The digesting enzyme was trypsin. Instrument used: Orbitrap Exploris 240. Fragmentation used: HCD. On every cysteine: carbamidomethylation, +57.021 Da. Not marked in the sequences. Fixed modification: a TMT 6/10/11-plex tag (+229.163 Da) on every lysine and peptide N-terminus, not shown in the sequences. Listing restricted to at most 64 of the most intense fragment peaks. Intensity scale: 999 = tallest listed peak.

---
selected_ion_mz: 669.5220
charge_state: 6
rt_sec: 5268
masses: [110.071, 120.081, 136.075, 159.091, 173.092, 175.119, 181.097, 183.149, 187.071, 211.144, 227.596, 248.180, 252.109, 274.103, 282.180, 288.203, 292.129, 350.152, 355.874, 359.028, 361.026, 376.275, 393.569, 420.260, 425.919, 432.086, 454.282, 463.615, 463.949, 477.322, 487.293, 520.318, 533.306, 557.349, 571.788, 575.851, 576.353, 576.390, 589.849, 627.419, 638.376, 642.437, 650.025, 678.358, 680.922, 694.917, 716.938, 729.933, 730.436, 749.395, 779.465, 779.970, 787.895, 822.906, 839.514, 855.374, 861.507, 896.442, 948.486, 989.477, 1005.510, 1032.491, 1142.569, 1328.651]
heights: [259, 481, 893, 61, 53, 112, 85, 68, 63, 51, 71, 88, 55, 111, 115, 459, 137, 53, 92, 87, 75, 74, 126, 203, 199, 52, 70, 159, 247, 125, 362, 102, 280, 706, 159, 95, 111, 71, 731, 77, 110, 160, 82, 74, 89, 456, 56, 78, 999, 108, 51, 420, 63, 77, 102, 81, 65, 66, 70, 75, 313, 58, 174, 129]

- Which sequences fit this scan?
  {"DKHPELPLAVYQVSGEFAMLWHGAQAGAFDLR": "high"}

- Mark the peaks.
  110.071  H immonium
120.081  F immonium
136.075  Y immonium
159.091  W immonium
175.119  y1
183.149  internal-LP-CO
187.071  internal-GE
211.144  internal-LP
274.103  internal-SGE
282.180  internal-PLA
288.203  y2
292.129  internal-YQ
350.152  internal-FAM
355.874  b5³⁺
393.569  b6³⁺
420.260  b3²⁺
425.919  b7³⁺
463.615  b8³⁺
463.949  b8³⁺ iso1
487.293  b9³⁺
520.318  b10³⁺
533.306  b5²⁺
571.788  y11²⁺
589.849  b6²⁺
638.376  b7²⁺
678.358  y6
694.917  b8²⁺
730.436  b9²⁺
749.395  y7
779.970  b10²⁺
839.514  b3
861.507  b11²⁺
948.486  y9
1005.510  y10
1032.491  y19²⁺
1142.569  y11
1328.651  y12

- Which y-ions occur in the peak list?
  y1, y2, y6, y7, y9, y10, y11, y12 and y19.